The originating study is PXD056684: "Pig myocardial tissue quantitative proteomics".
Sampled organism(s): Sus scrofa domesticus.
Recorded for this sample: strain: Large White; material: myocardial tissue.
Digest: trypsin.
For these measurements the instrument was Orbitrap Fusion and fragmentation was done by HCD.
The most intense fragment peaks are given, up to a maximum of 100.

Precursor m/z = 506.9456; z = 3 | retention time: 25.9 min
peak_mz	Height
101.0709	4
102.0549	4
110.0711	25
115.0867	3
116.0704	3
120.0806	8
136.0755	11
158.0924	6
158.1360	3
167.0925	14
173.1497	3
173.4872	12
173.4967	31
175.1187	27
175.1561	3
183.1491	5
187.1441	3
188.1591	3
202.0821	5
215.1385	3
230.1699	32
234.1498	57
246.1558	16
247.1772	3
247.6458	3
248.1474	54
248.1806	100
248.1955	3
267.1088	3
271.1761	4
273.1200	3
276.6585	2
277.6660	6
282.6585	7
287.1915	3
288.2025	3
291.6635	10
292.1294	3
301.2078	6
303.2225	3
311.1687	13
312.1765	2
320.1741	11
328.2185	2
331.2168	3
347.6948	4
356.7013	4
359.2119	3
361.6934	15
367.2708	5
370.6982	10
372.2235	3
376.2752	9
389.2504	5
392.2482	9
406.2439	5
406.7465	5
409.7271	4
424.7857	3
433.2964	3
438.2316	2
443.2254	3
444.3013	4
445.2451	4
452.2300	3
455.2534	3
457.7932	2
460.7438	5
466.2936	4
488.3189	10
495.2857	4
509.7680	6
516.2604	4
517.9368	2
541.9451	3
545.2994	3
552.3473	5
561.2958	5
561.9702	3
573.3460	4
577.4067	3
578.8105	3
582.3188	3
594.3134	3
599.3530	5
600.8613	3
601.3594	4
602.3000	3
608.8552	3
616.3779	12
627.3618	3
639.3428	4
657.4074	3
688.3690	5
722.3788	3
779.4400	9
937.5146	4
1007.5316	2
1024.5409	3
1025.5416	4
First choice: (+229.16)-AH(+57.02)SGTYQVTLR
Conf.: 0.90
Modifications: a TMT 6/10/11-plex tag on the N-terminus and carbamidomethylation on H2
Chemical formula: C63[13C]4H108N19[15N]O20
Theoretical neutral mass: 1517.8153 Da
Explained intensity: 42%
Observed mass: 1517.815 Da
Order not fixed by the main ion series: none
Fragment ions:
101.0709: immonium Q
110.0711: immonium H
136.0755: immonium Y
158.0924: y1-NH3+
175.1187: y1+
230.1699: cleaved tag
248.1474: b2++
271.1761: y2-NH3+
282.6585: b3-H2O++
288.2025: y2+
291.6635: b3++
301.2078: b1+
311.1687: b4-H2O++
320.1741: b4++
361.6934: b5-H2O++
370.6982: b5++
372.2235: y3-NH3+
389.2504: y3+
443.2254: b6-H2O++
452.2300: b6++
460.7438: y8-NH3++
488.3189: y4+
495.2857: b2+
516.2604: b7++
582.3188: b3+
599.3530: y5-NH3+
616.3779: y5+
639.3428: b4+
722.3788: b5-H2O+
779.4400: y6+
937.5146: y8+
1024.5409: y9+
1025.5416: y9+ isotope